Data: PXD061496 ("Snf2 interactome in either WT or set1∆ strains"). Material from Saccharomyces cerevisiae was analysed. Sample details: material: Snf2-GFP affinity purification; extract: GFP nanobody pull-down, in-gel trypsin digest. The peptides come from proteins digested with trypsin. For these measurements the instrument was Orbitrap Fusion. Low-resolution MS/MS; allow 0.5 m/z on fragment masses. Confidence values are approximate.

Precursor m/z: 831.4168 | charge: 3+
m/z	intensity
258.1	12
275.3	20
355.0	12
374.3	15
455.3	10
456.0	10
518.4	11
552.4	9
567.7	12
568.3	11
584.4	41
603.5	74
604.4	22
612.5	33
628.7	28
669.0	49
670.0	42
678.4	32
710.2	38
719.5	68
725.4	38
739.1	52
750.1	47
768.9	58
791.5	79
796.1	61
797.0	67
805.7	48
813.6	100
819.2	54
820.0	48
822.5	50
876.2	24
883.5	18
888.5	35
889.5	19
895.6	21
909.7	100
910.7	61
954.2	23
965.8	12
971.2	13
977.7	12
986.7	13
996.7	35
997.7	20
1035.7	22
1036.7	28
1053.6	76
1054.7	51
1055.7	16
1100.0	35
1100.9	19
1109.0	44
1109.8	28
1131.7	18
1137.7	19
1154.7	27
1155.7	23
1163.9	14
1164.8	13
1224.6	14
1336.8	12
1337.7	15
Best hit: QM[Oxidation]DQQLQYTALTGSPNNPLVQK via the M+2 peak (90%)
Calculated monoisotopic mass: 2489.2220 Da; Explained intensity: 45%; Species: Saccharomyces cerevisiae; Neutral mass: 2491.229 Da (M+2 peak)
Annotation:
275.3 y2
374.3 y3
455.3 y8++
584.4 y5
669.0 b11++
719.5 b12++
739.1 b13-H2O++
791.5 b14++
888.5 b7
889.5 b7 13C
909.7 y8
910.7 y8 13C
954.2 b17++
977.7 y18-H2O++
986.7 y18++
996.7 y9
997.7 y9 13C
1035.7 y10-H2O
1036.7 y10-NH3
1053.6 y10
1054.7 y10 13C
1109.0 b20++
1137.7 y11-NH3
1154.7 y11
1155.7 y11 13C
1163.9 b21-H2O++
1336.8 b11